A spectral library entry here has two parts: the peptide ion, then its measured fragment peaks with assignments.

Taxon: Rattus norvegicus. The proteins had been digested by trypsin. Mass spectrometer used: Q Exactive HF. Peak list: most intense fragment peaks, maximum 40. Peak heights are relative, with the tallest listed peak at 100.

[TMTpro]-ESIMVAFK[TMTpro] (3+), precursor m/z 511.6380
110.071 2
120.081 37 Imm-F
136.076 3
143.118 3 VA-CO internal
171.113 2 VA internal
191.118 6
203.121 5 MV-CO internal
204.086 2
230.170 5
231.116 2 MV internal
233.180 3
305.214 7 tag ion
323.225 3
348.257 2
388.288 4
418.298 3
434.257 11 b1
451.320 58 y1
493.294 3 a2
503.278 7 b2-H2O
521.289 39 b2
588.368 2
598.388 53 y2
606.378 19 a3
616.363 12 b3-H2O
634.373 95 b3
669.425 34 y3
709.431 2
737.418 8 a4
765.413 100 b4
768.493 7 y4
792.469 2
836.489 2 a5
864.482 11 b5
935.519 5 b6
1212.619 2
1218.642 2
1372.760 2
1376.771 2
1532.894 2 precursor
ID confidence: very high, 99%

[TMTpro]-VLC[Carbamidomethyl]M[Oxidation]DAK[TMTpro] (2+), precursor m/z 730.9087
110.071 6
230.170 11
232.177 3
233.180 8
305.214 14 tag ion
323.225 7
376.252 4
376.288 11 a1
388.288 5
404.283 25 b1
451.320 12 y1
517.367 12 b2
522.357 19 y2
634.337 4
637.384 6 y3
649.404 3 a3
677.398 8 b3
720.422 6 y4-CH4SO
875.461 14 b5-CH4SO
880.452 11 y5-CH4SO
939.459 6 b5
946.502 5 b6-CH4SO
993.536 18 y6-CH4SO
1057.533 6 y6
1092.606 5
1164.642 5
1167.649 4
1221.670 4
1235.673 58
1239.686 63
1265.673 4
1279.787 6
1285.660 3
1299.672 18
1303.684 20
1311.759 17
1324.806 4
1396.812 100
1445.786 4
1460.810 32 precursor
ID confidence: very high, 99%

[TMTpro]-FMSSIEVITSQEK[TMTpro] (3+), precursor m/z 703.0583
110.071 7
120.081 7 Imm-F
159.092 4
175.119 9
215.139 4 IT internal
230.170 6
272.172 39
305.214 8 tag ion
323.225 7
388.289 5
406.262 5
440.283 14
451.320 40 y1
452.283 9 b1
537.300 6
548.375 5
562.352 5 y2-H2O
564.331 8
580.363 33 y2
583.324 8 b2
607.374 10
670.356 10 b3
690.372 7
691.395 9 y3-NH3
708.422 14 y3
721.367 8
739.377 36 b4-H2O
739.442 6
757.388 51 b4
772.347 6
795.453 24 y4
842.478 7 a5
852.461 19 b5-H2O
870.471 37 b5
896.501 26 y5
999.514 100 b6
1009.585 6 y6
1098.583 37 b7
1211.667 5 b8
1402.729 5
ID confidence: very high, 99%

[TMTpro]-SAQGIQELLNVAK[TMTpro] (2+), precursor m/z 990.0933
120.081 5
138.055 6
212.103 6
230.170 10
233.180 7
305.214 11 tag ion
323.225 9
392.246 11 b1
451.320 27 y1
463.283 8 b2
522.357 23 y2
591.342 13 b3
621.425 10 y3
648.363 14 b4
733.453 7 a5
735.469 20 y4
761.447 23 b5
848.552 14 y5
889.506 16 b6
961.639 8 y6
1018.549 31 b7
1090.681 6 y7
1131.633 25 b8
1218.738 11 y8
1244.718 18 b9
1285.740 8
1358.760 18 b10
1388.850 5 y10
1416.779 20
1457.828 15 b11
1528.868 7 b12
1627.876 14
1759.917 9
1802.020 6
1805.032 7
1819.044 25
1822.054 37
1961.166 6
1962.152 12
1979.176 100 precursor
ID confidence: very high, 99%